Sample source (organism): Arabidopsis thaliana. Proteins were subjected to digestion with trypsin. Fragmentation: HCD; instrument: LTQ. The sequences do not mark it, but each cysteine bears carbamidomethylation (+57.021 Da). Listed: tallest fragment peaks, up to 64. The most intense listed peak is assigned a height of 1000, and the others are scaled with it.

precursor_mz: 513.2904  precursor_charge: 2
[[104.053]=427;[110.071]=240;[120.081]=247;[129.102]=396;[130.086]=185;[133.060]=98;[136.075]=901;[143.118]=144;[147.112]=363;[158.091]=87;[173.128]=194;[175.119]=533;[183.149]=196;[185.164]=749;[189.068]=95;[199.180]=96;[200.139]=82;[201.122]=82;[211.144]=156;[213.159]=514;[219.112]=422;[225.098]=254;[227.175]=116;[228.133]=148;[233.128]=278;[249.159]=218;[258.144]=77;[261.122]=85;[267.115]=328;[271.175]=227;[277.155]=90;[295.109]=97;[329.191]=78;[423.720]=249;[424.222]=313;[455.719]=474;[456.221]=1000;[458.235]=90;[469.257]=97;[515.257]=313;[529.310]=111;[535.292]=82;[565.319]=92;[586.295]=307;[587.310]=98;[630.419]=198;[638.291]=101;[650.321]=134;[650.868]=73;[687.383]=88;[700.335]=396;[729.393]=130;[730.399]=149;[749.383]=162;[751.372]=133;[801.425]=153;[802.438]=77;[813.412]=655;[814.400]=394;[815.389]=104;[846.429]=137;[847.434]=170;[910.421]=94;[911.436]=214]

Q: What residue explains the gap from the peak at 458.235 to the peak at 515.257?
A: The peaks are 57.022 apart, matching glycine (G) with residue mass 57.021.

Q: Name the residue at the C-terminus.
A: Arginine, symbol R.

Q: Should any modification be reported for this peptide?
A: No modification to report.

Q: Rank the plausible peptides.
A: LVLNAGGPER [firm]

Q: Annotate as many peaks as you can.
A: 185.164 = a_2; 813.412 = y_8; 175.119 = y_1; 213.159 = b_2; 700.335 = y_7; 515.257 = y_5; 586.295 = y_6; 458.235 = y_4; 158.091 = y_1-NH3

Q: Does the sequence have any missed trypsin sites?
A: None present.